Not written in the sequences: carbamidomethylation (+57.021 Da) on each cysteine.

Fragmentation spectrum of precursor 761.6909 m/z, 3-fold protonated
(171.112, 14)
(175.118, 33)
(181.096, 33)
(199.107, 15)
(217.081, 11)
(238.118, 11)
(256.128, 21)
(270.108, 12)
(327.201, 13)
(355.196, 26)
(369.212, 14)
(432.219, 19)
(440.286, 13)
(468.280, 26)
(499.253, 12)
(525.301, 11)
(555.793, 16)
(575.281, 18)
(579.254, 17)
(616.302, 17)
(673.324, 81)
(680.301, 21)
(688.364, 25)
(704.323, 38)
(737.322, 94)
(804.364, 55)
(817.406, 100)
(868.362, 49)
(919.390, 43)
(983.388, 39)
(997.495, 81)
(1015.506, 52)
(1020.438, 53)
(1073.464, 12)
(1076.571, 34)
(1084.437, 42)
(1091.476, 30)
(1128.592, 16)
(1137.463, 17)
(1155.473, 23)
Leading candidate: IPSAVGYQ[Deamidated]PTLATDMGTM[Oxidation]QER [98%]
Elemental formula: C96H155N25O35S2 | Taxon: Mus musculus | Measured neutral mass: 2282.051 Da | Residues whose order the peaks leave open: I1-A4, P9-T10, Q19-E20
What each peak is: internal AV (171.112); y1 (175.118); internal PT-H2O (181.096); internal PT (199.107); internal TD (217.081); internal PSA-H2O (238.118); internal PSA (256.128); internal PSAV (355.196); b4 (369.212); y3 (432.219); a5 (440.286); b5 (468.280); b6 (525.301); internal PSAVGY (575.281); y4 (579.254); y5-CH4SO (616.302); y6-CH4SO (673.324); y5 (680.301); b7 (688.364); y6 (737.322); y7-CH4SO (804.364); b8 (817.406); y7 (868.362); y8-CH4SO (919.390); y8 (983.388); b10-H2O (997.495); b10 (1015.506); y9-CH4SO (1020.438); y9 (1084.437); y10-CH4SO (1091.476); b11 (1128.592); y10-H2O (1137.463); y10 (1155.473)

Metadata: The sample was sourced from Mus musculus. The sample: genotype: wild type; treatment: anti-DBT antibody pull-down. Proteins were subjected to digestion with trypsin. For these measurements the instrument was Q Exactive and fragmentation was done by HCD.